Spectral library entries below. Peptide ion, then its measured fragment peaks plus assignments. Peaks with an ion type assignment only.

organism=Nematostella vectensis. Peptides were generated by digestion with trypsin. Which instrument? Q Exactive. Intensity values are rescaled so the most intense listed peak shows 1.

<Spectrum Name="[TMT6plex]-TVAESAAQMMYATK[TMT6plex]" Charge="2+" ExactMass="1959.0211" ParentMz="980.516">
<productMz>101.0708 136.0752 230.1691 303.2215 331.2163 376.2741 402.2897 412.2740 430.2845 459.3111 473.3267 477.3217 501.3211 548.3580 602.3692 630.3632 689.4008 699.3846 711.4203 717.3947 760.4359 770.4216 788.4312 842.4601 859.4679 959.5325 973.4995 987.5270 1084.5293 1101.5591 1118.5662 1172.5975 1243.6322 1249.6082 1330.6639 1384.6802 1412.6685 1459.7036 1483.7018 1530.7424 1629.8075</productMz>
<I>0.06 0.07 1.00 0.13 0.43 0.43 0.13 0.04 0.34 0.04 0.05 0.37 0.29 0.33 0.08 0.39 0.05 0.04 0.29 0.28 0.06 0.08 0.27 0.25 0.28 0.04 0.22 0.38 0.04 0.16 0.24 0.19 0.11 0.20 0.18 0.04 0.14 0.09 0.09 0.16 0.09</I>
<ann>"imm. Q" "imm. Y" "intact tag" "a1+" "b1+" "y1+" "a2+" "b2-H2O+" "b2+" "y2-H2O+" "a3+" "y2+" "b3+" "y3+" "a4+" "b4+" "a5+" "b5-H2O+" "y4+" "b5+" "a6+" "b6-H2O+" "b6+" "y5+" "b7+" "a8+" "y6+" "b8+" "y7-NH3+" "y7+" "b9+" "y8+" "y9+" "b10+" "y10+" "a11+" "b11+" "y11+" "b12+" "y12+" "y13+"</ann>
</Spectrum>
P(correct): 99%

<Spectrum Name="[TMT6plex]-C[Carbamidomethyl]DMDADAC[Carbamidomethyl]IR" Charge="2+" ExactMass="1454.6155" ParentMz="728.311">
<productMz>112.0866 133.0423 158.0914 175.1180 230.1689 232.0735 271.1752 288.2016 362.2036 390.1982 431.2043 448.2298 505.2253 519.2679 617.2664 636.2642 705.3312 751.2909 820.3558 822.3259 937.3541 951.3965 1008.3906 1066.4248 1168.4213</productMz>
<I>0.09 0.21 0.13 0.58 0.65 0.07 0.15 0.09 0.15 0.18 0.06 0.04 0.36 1.00 0.04 0.09 0.44 0.50 0.04 0.11 0.66 0.26 0.23 0.11 0.14</I>
<ann>"imm. R-NH3" "imm. C(cam)" "y1-NH3+" "y1+" "intact tag" "AC[Carbamidomethyl] internal" "y2-NH3+" "y2+" "a1+" "b1+" "y3-NH3+" "y3+" "b2+" "y4+" "y5-NH3+" "b3+" "y6+" "b4+" "y7+" "b5+" "b6+" "y8+" "b7+" "y9+" "b8+"</ann>
</Spectrum>
P(correct): 99%

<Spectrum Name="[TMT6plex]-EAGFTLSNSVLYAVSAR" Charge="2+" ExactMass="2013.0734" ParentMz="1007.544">
<productMz>112.0869 120.0805 136.0751 158.0916 175.1183 229.1288 230.1692 246.1547 277.1541 316.1596 331.2163 333.1866 359.2113 402.2539 430.2481 487.2697 503.2913 606.3423 634.3372 707.3885 717.3725 735.3847 779.4376 848.4675 878.5092 935.5001 965.5343 1049.5455 1079.5795 1118.5641 1136.5752 1166.6119 1217.6323 1235.6444 1279.6935 1331.7015 1348.7277 1380.7390 1655.8685</productMz>
<I>0.05 0.15 0.16 0.10 0.44 0.04 1.00 0.05 0.04 0.08 0.28 0.09 0.58 0.12 0.22 0.23 0.07 0.14 0.19 0.04 0.06 0.19 0.07 0.15 0.04 0.10 0.06 0.04 0.07 0.19 0.20 0.12 0.11 0.10 0.08 0.10 0.05 0.08 0.07</I>
<ann>"imm. R-NH3" "imm. F" "imm. Y" "y1-NH3+" "y1+" "y2-NH3+" "intact tag" "y2+" "LY internal" "y3-NH3+" "a1+" "y3+" "b1+" "a2+" "b2+" "b3+" "y5+" "a4+" "b4+" "a5+" "b5-H2O+" "b5+" "y7+" "b6+" "y8+" "b7+" "y9+" "b8+" "y10+" "b9-H2O+" "b9+" "y11+" "b10-H2O+" "b10+" "y12+" "b11-NH3+" "b11+" "y13+" "y16+"</ann>
</Spectrum>
P(correct): 99%

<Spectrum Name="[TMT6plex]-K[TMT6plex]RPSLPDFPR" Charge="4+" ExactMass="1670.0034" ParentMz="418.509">
<productMz>112.0870 120.0807 158.0919 175.1185 185.0916 213.0863 230.1694 255.1443 272.1710 402.2126 455.3032 534.2655 631.3177 726.5005 823.5551 899.6163 909.6003 910.5852 927.6113 928.4876 1012.7004 1023.6695 1040.6956 1109.7511 1137.7468 1234.7653 1235.7472 1252.7748 1371.8448 1399.8435</productMz>
<I>0.11 0.63 0.10 0.51 0.08 0.15 0.11 0.31 0.32 0.06 0.07 0.30 0.72 0.27 0.04 0.29 0.12 0.59 0.32 0.05 1.00 0.20 0.19 0.03 0.08 0.04 0.09 0.50 0.04 0.08</I>
<ann>"imm. R-NH3" "imm. F" "y1-NH3+" "y1+" "PS internal" "PD internal" "intact tag" "y2-NH3+" "y2+" "y3-NH3+" "b4-H2O++" "y4+" "y5+" "b2-NH3+" "b3-NH3+" "a4+" "b4-H2O+" "b4-NH3+" "b4+" "y8+" "a5+" "b5-NH3+" "b5+" "a6+" "b6+" "b7-H2O+" "b7-NH3+" "b7+" "a8+" "b8+"</ann>
</Spectrum>
P(correct): 99%